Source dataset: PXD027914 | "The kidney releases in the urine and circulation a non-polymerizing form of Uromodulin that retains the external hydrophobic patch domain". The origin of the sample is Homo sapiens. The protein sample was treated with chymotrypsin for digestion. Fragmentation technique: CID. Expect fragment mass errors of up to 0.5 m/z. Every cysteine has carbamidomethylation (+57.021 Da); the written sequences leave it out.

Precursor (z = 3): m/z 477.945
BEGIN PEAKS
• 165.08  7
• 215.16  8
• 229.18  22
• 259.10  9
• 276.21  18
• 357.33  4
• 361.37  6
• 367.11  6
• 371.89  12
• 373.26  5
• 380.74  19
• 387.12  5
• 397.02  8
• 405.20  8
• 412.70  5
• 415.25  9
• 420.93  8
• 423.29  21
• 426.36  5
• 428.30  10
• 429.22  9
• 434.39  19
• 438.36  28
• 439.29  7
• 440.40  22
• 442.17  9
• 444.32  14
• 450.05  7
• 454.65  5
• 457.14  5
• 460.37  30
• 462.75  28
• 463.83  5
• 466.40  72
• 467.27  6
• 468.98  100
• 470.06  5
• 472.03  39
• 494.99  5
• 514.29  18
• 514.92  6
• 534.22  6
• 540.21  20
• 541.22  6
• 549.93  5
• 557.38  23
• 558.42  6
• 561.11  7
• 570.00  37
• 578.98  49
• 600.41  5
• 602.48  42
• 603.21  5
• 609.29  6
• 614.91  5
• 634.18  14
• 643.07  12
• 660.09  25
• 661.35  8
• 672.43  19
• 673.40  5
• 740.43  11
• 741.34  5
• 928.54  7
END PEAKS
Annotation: 229.18 y2 | 259.10 b2-17 | 276.21 b2 | 357.33 y3 | 371.89 b6-18^2+ | 380.74 b6^2+ | 387.12 b3-18 | 405.20 b3 | 426.36 y4-18 | 434.39 b11^3+ | 438.36 b7^2+ | 444.32 y4 | 472.03 precursor-18^3+ | 494.99 b8^2+ | 514.29 y9^2+ | 557.38 y5 | 558.42 y5 iso1 | 570.00 y10-18^2+ | 578.98 y10^2+ | 602.48 b10^2+ | 643.07 y11^2+ | 661.35 b5 | 672.43 y6 | 673.40 y6 iso1
Candidates, best first:
1. FQEKKVDLSKPL, 99%
PTMs: none; Monoisotopic mass: 1430.8133 Da; Matched intensity: 44%; Observed mass: 1430.813 Da; Order taken from the database: none